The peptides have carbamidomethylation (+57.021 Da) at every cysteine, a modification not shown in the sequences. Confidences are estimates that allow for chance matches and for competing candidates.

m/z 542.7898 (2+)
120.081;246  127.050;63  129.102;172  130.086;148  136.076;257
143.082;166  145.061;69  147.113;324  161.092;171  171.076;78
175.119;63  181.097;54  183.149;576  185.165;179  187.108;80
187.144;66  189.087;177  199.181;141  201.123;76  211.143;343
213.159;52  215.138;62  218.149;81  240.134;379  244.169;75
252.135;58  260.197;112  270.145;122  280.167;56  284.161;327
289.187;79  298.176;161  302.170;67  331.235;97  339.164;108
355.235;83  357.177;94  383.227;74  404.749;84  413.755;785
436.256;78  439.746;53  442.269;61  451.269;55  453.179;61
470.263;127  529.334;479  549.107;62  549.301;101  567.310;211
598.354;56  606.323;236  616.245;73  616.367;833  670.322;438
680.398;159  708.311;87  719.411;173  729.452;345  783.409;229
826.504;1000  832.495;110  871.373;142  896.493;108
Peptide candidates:
1) STLISM(+15.99)FAAK (confidence 0.99)
PTMs: oxidation on M6
Chemical formula: C48H81N11O15S
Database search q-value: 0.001
Neutral mass: 1083.565 Da
Assignments: 120.081 is immonium F, 129.102 is y1-H2O, 130.086 is y1-NH3, 147.113 is y1, 161.092 is a2, 171.076 is b2-H2O, 189.087 is b2, 201.123 is y2-NH3, 218.149 is y2, 284.161 is b3-H2O, 289.187 is y3, 302.170 is b3, 436.256 is y4, 439.746 is y8-H2O 2+, 453.179 is internal-SM(+15.99)FA, 606.323 is y6-CH4SO, 670.322 is y6, 719.411 is y7-CH4SO, 783.409 is y7, 832.495 is y8-CH4SO, 896.493 is y8

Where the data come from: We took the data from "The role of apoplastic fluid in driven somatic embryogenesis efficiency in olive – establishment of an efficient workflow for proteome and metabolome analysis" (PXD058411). Taxon: Olea europaea subsp. europaea. Conditions of this sample: strain: cultivar Galega vulgar, embryogenic line; material: conditioned culture medium (secretome). The digest was prepared with trypsin. The measurements were made on Orbitrap Exploris 240.